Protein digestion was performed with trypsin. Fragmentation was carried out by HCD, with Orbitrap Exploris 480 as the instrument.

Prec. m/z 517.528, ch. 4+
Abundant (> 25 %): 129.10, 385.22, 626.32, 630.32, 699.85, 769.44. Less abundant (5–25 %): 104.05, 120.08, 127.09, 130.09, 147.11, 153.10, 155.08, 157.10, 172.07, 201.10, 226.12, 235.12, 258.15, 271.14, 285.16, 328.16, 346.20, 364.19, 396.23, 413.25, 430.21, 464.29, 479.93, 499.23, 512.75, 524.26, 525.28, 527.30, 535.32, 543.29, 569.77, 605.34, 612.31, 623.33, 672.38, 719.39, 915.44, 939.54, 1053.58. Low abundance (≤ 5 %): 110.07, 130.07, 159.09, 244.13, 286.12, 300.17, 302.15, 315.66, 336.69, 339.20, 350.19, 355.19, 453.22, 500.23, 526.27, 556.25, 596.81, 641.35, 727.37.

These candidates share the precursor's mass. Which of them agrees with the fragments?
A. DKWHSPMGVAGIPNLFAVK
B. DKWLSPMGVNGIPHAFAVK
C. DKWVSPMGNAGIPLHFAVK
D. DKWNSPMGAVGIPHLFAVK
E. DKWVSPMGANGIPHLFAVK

B

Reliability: secure, 99%
Identified fragments:
| m/z | ion |
|---|---|
| 104.05 | immonium M |
| 110.07 | immonium H |
| 120.08 | immonium F |
| 129.10 | y1-18 |
| 130.09 | y1-17 |
| 147.11 | y1 |
| 157.10 | internal GV |
| 159.09 | immonium W |
| 172.07 | internal NG |
| 226.12 | b2-18 |
| 235.12 | internal PH |
| 244.13 | b2 |
| 271.14 | internal GVN |
| 285.16 | internal NGI |
| 286.12 | internal PMG |
| 300.17 | internal WL |
| 315.66 | b5^2 |
| 328.16 | internal GVNG |
| 336.69 | y6^2 |
| 355.19 | b6-18^2 |
| 364.19 | b6^2 |
| 385.22 | y7^2 |
| 430.21 | b3 |
| 453.22 | internal PHAF |
| 464.29 | y4 |
| 479.93 | y14^3 |
| 499.23 | internal PMGVN |
| 524.26 | internal PHAFA |
| 525.28 | b4-18 |
| 527.30 | y10^2 |
| 535.32 | y5 |
| 543.29 | b4 |
| 556.25 | internal PMGVNG |
| 605.34 | y12^2 |
| 612.31 | b5-18 |
| 623.33 | internal PHAFAV |
| 630.32 | b5 |
| 672.38 | y6 |
| 719.39 | y14^2 |
| 727.37 | b6 |
| 769.44 | y7 |
| 915.44 | b8 |
| 939.54 | y9 |
| 1053.58 | y10 |